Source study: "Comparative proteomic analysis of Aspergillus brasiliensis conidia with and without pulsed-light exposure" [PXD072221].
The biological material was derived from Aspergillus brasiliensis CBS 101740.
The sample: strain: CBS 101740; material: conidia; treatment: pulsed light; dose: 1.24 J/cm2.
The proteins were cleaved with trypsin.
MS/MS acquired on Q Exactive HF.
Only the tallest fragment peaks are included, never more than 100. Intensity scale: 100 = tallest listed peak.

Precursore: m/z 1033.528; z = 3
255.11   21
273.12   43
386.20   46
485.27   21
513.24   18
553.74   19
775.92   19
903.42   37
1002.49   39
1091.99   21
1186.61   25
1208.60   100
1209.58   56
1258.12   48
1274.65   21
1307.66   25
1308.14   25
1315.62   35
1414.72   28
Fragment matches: y7 = 903.42, y8 +V = 1002.49, y10 +AL = 1186.61, y11 +E = 1315.62, y12 +V = 1414.72, y21²⁺ = 1208.60, y22²⁺ +V = 1258.12, y23²⁺ +V = 1307.66, b3 +GSQ = 273.12, b4 +L = 386.20, b5 +V = 485.27, b3-H2O = 255.11
Suggested sequence: GSQLVVVPFNQGSKQDVEALVDYIYDSK
Probability correct: 90%
Alternatives: none close
Molecular formula: C139H216N34O46
Calculated mass: 3097.5608 Da
Explained intensity: 72%
Cleavages seen: 10 of 27
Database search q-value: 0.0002
From protein: Fatty acid synthase subunit alpha (ASPBRDRAFT_205359, A0A1L9UUG5)
Position in protein: 706-733
Species: Aspergillus brasiliensis
Observed mass: 3097.562 Da
Order not fixed by the main ion series: G1-Q3, P8-D16, A19-L20, D22-K28